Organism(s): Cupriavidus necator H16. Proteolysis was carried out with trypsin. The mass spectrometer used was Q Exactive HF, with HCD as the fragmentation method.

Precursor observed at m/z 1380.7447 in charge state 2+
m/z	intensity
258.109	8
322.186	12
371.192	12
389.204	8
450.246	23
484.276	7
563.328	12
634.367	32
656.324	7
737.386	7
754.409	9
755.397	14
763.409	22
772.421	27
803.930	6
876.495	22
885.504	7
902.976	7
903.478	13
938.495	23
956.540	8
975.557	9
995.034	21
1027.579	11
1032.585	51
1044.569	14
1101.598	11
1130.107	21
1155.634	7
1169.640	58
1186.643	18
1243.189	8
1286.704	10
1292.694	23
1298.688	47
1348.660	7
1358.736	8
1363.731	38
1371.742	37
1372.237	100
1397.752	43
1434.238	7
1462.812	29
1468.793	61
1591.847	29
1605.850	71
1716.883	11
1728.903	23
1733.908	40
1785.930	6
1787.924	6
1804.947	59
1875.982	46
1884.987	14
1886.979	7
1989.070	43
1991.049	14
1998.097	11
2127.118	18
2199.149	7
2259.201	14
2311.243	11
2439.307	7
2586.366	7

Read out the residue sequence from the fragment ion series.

From precursor m/z 1380.7447 and charge 2+, the neutral mass comes to 2759.475 Da.

y series read C-terminus first; origin at water plus a proton (19.018):
y2 322.186: +303.168 = maybe F + R; order not shown
y3 450.246: +128.060 = Q
y4 563.328: +113.082 = L/I
y5 634.367: +71.039 = A
y6 763.409: +129.042 = E
y7 876.495: +113.086 = L/I
y8 975.557: +99.062 = V
y9 1032.585: +57.028 = G
y10 1169.640: +137.055 = H
y11 1298.688: +129.048 = E
y12 1397.752: +99.064 = V
y13 1468.793: +71.041 = A
y14 1605.850: +137.057 = H
y15 1733.908: +128.058 = Q
y16 1804.947: +71.039 = A
y17 1875.982: +71.035 = A
y18 1989.070: +113.088 = L/I
y? 2259.201: +270.131 = maybe N + R; order not shown
Mass difference, last y ion to MH+: 501.28 = an open gap

b ions, from the N-terminus, starting at a proton (1.007):
b? 389.204: +388.197 = an open gap
b? 772.421: +383.217 = an open gap
b? 885.504: +113.083 = L/I
b? 956.540: +71.036 = A
b? 1027.579: +71.039 = A
b? 1155.634: +128.055 = Q
b? 1292.694: +137.060 = H
b? 1363.731: +71.037 = A
b? 1462.812: +99.081 = V
b? 1591.847: +129.035 = E
b? 1728.903: +137.056 = H
b? 1785.930: +57.027 = G
b? 1884.987: +99.057 = V
b? 2127.118: +242.131 = maybe E + L/I, or K + N; order not shown
b? 2311.243: +184.125 = maybe A + L/I; order not shown
b? 2439.307: +128.064 = Q
b? 2586.366: +147.059 = F
Whole peptide (MH+, less water) minus the last b ion: 156.11 = R

b 389.204 plus y 2259.201 differs from the neutral mass plus two protons by 113.08 = L/I

What the steps support is [388.197 Da]L[270.131 Da]LAAQHAVEHGVLEALQFR; they leave the rest open. L stands for leucine or isoleucine, which have the same mass.

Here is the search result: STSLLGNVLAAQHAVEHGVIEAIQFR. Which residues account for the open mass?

STSL accounts for the 388.197 gap (calc. 388.196).
GNV accounts for the 270.131 gap (calc. 270.133).
The whole peptide comes to 2759.472 Da, against 2759.475 measured.

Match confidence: 99%
Peak labels:
258.109  b3-H2O+
322.186  y2+
371.192  b4-H2O+
389.204  b4+
450.246  y3+
484.276  b5-H2O+
563.328  y4+
634.367  y5+
656.324  b7-NH3+
754.409  b8-H2O+
755.397  b8-NH3+
763.409  y6+
772.421  b8+
876.495  y7+
885.504  b9+
902.976  y16++
903.478  y16++ iso1
938.495  y17++
956.540  b10+
975.557  y8+
995.034  y18++
1027.579  b11+
1032.585  y9+
1044.569  y19++
1101.598  y20++
1130.107  y21++
1155.634  b12+
1169.640  y10+
1186.643  y22++
1243.189  y23++
1286.704  y24++
1292.694  b13+
1298.688  y11+
1363.731  b14+
1371.742  parent-H2O++
1372.237  parent-NH3++
1397.752  y12+
1462.812  b15+
1468.793  y13+
1591.847  b16+
1605.850  y14+
1716.883  y15-NH3+
1728.903  b17+
1733.908  y15+
1785.930  b18+
1787.924  y16-NH3+
1804.947  y16+
1875.982  y17+
1884.987  b19+
1989.070  y18+
2127.118  b21+
2259.201  y21+
2311.243  b23+
2439.307  b24+
2586.366  b25+